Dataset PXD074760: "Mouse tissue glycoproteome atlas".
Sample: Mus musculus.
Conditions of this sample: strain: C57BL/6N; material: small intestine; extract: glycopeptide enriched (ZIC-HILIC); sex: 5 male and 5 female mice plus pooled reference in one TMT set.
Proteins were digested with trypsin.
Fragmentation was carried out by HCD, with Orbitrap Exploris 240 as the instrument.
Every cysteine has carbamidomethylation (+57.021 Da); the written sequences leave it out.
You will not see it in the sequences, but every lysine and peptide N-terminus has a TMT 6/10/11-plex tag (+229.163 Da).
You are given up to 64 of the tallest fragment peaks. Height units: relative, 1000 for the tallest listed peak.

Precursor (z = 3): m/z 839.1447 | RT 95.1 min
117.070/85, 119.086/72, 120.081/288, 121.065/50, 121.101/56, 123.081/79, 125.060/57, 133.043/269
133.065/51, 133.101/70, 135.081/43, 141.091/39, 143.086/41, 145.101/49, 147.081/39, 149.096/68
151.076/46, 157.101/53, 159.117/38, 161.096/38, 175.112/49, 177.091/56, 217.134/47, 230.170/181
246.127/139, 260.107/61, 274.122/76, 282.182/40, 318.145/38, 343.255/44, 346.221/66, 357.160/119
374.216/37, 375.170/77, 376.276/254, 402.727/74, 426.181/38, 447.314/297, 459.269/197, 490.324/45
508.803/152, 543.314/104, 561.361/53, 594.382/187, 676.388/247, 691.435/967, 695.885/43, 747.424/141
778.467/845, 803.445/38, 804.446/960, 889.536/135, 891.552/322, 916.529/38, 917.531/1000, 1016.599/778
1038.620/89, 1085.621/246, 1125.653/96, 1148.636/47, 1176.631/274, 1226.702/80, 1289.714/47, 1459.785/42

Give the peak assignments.
| m/z | ion |
|---|---|
| 376.276 | y1 |
| 447.314 | y2 |
| 594.382 | y3 |
| 691.435 | y4 |
| 346.221 | y4(2+) |
| 778.467 | y5 |
| 891.552 | y6 |
| 1038.620 | y7 |
| 1125.653 | y8 |
| 1226.702 | y9 |
| 343.255 | b1 |
| 490.324 | b2 |
| 561.361 | b3 |
| 676.388 | b4 |
| 747.424 | b5 |
| 804.446 | b6 |
| 917.531 | b7 |
| 1016.599 | b8 |
| 1176.631 | b9 |
| 1289.714 | b10 |
| 1459.785 | b12-18 |
| 889.536 | a7 |
| 1148.636 | a9 |
| 246.127 | internal-CI-28 |
| 260.107 | internal-VC |
| 274.122 | internal-CI |
| 357.160 | internal-CIT-18 |
| 375.170 | internal-CIT |
| 120.081 | immonium F |
| 133.043 | immonium C(cam) |
| 230.170 | cleaved tag |

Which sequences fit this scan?
LFADAGLVCITSFISPFAK, 0.99

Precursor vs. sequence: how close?
+6.4 ppm, based on a calculated m/z of 839.1393.

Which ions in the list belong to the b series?
b1, b2, b3, b4, b5, b6, b7, b8, b9 and b10.